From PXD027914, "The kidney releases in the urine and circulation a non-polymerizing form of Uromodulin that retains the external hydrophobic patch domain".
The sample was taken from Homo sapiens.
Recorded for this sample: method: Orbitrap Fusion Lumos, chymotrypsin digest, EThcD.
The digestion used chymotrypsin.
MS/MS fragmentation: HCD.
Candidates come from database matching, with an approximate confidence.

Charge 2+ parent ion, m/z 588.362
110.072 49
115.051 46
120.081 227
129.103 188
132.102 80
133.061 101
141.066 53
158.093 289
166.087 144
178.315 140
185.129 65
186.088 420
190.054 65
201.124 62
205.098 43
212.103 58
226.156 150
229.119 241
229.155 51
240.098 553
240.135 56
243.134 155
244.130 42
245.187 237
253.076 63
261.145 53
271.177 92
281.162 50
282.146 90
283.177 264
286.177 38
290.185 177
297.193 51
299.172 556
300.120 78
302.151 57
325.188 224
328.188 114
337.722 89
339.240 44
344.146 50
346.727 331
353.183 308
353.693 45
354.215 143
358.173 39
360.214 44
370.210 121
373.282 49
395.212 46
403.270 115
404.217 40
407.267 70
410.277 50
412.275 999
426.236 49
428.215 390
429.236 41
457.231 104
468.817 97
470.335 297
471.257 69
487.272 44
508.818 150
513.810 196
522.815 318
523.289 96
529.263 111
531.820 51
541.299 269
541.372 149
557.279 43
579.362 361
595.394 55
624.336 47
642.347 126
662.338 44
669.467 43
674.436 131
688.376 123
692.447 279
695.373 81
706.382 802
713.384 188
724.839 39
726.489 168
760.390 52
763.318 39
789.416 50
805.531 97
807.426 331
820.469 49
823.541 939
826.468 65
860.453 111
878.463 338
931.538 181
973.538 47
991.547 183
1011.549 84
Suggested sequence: (-17.03)-QQLPGKAPKLL
Estimated probability: 99%
PTMs: cyclisation to pyroglutamate on the N-terminus
Chemical formula: C55H94N14O14
Monoisotopic mass: 1174.7074 Da
Share of listed intensity explained: 39%
Source protein: Immunoglobulin lambda variable 1-36 (IGLV1-36, A0A0B4J1U3)
Species: Homo sapiens
Residues the ladder does not order: Q1-Q2
Labelled peaks:
132.102	y1
212.103	a2
226.156	int PK
240.098	b2
245.187	y2
283.177	int PGK
297.193	int KAP
325.188	a3
339.240	int PKL
353.183	b3
354.215	int PGKA
373.282	y3
410.277	int APKL
412.275	y8^2
468.817	y9^2
470.335	y4
513.810	b10-H2O^2
522.815	b10^2
541.372	y5
579.362	p-H2O^2
669.467	y6
688.376	b7-H2O
726.489	y7
823.541	y8
931.538	b9
Further peaks fit a co-eluting peptide: NALATPSDKLF [z=2] - y1 166.087, b2 186.088, b3 299.172, b4 370.210, y3 407.267, b5 471.257, y6 706.382, y7 807.426, y8 878.463, y9 991.547, b10 1011.549